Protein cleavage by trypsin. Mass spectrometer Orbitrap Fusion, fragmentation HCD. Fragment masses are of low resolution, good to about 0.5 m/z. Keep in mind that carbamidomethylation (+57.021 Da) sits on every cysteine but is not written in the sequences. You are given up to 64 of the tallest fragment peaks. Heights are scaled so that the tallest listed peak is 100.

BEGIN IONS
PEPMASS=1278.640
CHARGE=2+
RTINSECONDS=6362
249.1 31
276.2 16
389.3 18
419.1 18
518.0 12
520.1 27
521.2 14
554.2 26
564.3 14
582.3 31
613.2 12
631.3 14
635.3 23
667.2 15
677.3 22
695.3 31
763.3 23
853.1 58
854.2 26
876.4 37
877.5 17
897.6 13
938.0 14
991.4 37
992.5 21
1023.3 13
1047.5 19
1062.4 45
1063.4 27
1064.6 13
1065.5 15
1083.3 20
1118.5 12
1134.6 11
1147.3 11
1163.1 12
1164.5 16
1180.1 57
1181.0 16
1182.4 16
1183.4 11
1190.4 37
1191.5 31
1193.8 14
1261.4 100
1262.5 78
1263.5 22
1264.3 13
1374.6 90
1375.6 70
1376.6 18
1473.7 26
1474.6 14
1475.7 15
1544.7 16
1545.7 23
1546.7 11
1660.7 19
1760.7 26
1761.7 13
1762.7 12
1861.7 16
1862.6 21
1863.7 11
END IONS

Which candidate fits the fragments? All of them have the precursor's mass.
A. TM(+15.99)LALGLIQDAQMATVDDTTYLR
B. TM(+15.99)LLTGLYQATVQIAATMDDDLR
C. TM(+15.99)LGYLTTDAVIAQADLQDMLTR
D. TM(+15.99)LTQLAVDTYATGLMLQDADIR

C, i.e. TM(+15.99)LGYLTTDAVIAQADLQDMLTR.

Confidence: 99%
What each peak is: 249.1: b2; 276.2: y2; 389.3: y3; 419.1: b4; 520.1: y4; 554.2: a5; 564.3: b5-H2O; 582.3: b5; 631.3: y11 2+; 635.3: y5; 667.2: a6; 677.3: b6-H2O; 695.3: b6; 763.3: y6; 876.4: y7; 877.5: y7 isotope; 897.6: b8; 991.4: y8; 992.5: y8 isotope; 1062.4: y9; 1063.4: y9 isotope; 1065.5: b10-H2O; 1083.3: b10; 1164.5: b11-H2O; 1182.4: b11; 1183.4: b11 isotope; 1190.4: y10; 1191.5: y10 isotope; 1261.4: y11; 1262.5: y11 isotope; 1374.6: y12; 1375.6: y12 isotope; 1473.7: y13; 1474.6: y13 isotope; 1544.7: y14; 1760.7: y16; 1761.7: y16 isotope; 1861.7: y17; 1862.6: y17 isotope